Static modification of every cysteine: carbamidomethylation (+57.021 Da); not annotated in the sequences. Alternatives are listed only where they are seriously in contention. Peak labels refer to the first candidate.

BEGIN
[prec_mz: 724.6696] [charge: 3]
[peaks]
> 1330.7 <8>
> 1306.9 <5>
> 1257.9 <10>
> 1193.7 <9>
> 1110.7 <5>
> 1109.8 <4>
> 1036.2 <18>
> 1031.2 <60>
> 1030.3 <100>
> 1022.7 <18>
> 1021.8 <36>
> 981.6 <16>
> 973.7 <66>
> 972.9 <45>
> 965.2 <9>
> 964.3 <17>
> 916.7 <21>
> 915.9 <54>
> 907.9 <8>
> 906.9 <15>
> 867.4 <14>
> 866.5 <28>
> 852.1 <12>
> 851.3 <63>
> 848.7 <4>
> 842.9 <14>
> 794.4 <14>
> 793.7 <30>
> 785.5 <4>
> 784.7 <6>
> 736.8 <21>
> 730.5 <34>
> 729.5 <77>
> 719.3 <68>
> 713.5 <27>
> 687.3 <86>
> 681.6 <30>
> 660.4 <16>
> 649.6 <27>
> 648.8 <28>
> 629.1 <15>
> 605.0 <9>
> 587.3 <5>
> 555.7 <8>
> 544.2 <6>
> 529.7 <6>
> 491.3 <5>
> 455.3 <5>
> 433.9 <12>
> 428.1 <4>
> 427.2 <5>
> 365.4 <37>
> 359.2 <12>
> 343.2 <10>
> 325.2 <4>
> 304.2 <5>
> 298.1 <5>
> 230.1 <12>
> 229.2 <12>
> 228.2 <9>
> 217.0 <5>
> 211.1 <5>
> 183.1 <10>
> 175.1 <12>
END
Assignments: 175.1 = y1 +R | 304.2 = y2 +E | 729.5 = y6 | 365.4 = y6^2+ | 866.5 = y7 +H | 433.9 = y7^2+ | 981.6 = y8 +D | 491.3 = y8^2+ | 1109.8 = y9 +K | 555.7 = y9^2+ | 629.1 = y10^2+ +F | 793.7 = y13^2+ +NSQ(+0.98) | 529.7 = y13^3+ | 851.3 = y14^2+ +D | 915.9 = y15^2+ +E | 972.9 = y16^2+ +N | 1030.3 = y17^2+ +N | 687.3 = y17^3+ | 228.2 = b2 +IN | 1306.9 = b11 | 848.7 = y7-H2O | 211.1 = b2-NH3 | 325.2 = b3-NH3 | 587.3 = b10-H2O^2+ | 713.5 = b12-H2O^2+ | 730.5 = y6 M+1 | 867.4 = y7 M+1
Plausible peptides:
#1 INNEDNSQ(+0.98)FKDHPTLNER 0.45
#2 INNEDN(+0.98)SQFKDHPTLNER 0.30
#3 INN(+0.98)EDNSQFKDHPTLNER 0.15
Same sequence; the site is what is uncertain.
Protein match: Serine/threonine-protein kinase tousled-like 1 (TLK1, Q9UKI8)
Residues: 438-455
Organism: Homo sapiens
Observed mass: 2170.987 Da

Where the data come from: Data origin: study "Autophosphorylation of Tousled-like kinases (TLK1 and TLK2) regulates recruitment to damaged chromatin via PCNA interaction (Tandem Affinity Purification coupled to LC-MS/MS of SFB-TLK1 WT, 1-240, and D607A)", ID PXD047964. This one is from Homo sapiens. The sample: strain: HEK293T; material: cells; treatment: tandem affinity purification with SFB-TLK1 bait; extract: streptavidin and S-protein affinity purified complexes. Peptides were generated by digestion with trypsin. MS used: Orbitrap Fusion Lumos. MS2 resolution: low (0.5 m/z tolerance).